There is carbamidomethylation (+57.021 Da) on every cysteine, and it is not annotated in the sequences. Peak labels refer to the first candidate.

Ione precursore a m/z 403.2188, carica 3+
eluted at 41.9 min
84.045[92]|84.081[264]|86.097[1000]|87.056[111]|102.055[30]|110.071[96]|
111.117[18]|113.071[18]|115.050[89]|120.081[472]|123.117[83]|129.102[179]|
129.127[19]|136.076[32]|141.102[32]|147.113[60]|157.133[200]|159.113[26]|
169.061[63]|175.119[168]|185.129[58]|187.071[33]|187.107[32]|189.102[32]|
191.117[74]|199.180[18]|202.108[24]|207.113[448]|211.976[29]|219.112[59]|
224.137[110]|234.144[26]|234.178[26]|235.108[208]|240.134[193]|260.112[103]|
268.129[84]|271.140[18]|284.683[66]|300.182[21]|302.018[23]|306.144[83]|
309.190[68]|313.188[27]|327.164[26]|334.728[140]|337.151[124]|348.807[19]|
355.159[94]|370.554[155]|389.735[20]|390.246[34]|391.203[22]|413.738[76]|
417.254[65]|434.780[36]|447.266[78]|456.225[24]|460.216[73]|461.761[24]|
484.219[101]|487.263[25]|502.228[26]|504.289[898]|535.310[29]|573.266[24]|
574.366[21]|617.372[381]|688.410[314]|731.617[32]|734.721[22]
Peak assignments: 84.05 imm E-H2O, 86.10 imm L/I, 102.06 a1, 120.08 imm F, 157.13 internal-AI-CO, 159.11 internal-VS-CO, 169.06 b2-H2O, 175.12 y1, 185.13 internal-AI, 187.07 b2, 187.11 internal-VS, 191.12 internal-FA-CO, 207.11 internal-SF-CO, 219.11 internal-FA, 235.11 internal-SF, 268.13 b3-H2O, 300.18 y4-H2O++, 306.14 internal-SFA, 309.19 y4++, 355.16 b4-H2O, 417.25 y2, 461.76 y7++, 487.26 y3-NH3, 502.23 b5-H2O, 504.29 y3, 573.27 b6-H2O, 617.37 y4, 688.41 y5
Ranked matches:
1. EGVSFAISK[GG]R: 99%
PTMs: a diglycine remnant of ubiquitin on K9
Elemental formula: C52H86N16O17
Calculated monoisotopic mass: 1206.6357 Da
Mass error: -0.9 ppm
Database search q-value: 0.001
From protein: SWI/SNF-related matrix-associated actin-dependent regulator of chromatin subfamily A-like protein 1 (Smarcal1, Q8BJL0)
Location: 401-410
Taxon: Mus musculus
Measured neutral mass: 1206.635 Da
Order taken from the database: E1-G2, S4-F5

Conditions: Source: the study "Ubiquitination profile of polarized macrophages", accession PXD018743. The sample derives from Mus musculus. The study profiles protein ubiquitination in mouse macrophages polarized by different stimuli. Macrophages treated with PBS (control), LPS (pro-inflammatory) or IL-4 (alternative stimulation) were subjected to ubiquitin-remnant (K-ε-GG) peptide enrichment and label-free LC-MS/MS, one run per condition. Sample conditions: material: macrophages; treatment: vehicle (PBS); extract: K-ε-GG ubiquitin remnant peptide enrichment. The peptides come from proteins digested with trypsin. MS/MS on Q Exactive, fragmentation by HCD.